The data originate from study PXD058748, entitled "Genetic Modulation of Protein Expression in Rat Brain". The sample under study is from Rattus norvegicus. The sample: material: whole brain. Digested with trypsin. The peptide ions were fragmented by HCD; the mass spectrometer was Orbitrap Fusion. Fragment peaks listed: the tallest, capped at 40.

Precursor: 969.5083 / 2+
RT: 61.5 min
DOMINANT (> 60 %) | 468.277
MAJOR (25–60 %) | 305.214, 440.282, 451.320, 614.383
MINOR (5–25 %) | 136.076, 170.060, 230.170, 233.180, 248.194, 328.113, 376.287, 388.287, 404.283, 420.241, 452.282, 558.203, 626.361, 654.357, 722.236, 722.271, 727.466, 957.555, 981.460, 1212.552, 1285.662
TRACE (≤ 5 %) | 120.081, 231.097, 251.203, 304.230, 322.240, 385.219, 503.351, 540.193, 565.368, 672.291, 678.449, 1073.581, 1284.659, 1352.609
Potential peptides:
1) [TMTpro]-YWPDDTEIYK[TMTpro] 0.99
Calculated mass: 1937.0068 Da | Intensity explained: 70% | Cleavages seen: 6 of 9 | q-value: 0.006 | Neutral mass: 1937.002 Da
Labelled peaks: 451.32 y1 +K[TMTpro], 614.38 y2 +Y, 727.47 y3 +I, 957.56 y5 +TE, 1284.66 y8 +PDD, 468.28 b1 +[TMTpro]-Y, 654.36 b2 +W, 981.46 b5 +PDD, 440.28 a1, 626.36 a2, 231.10 TE internal, 328.11 PDD internal, 558.20 PDDTE internal, 136.08 Imm-Y, 305.21 tag ion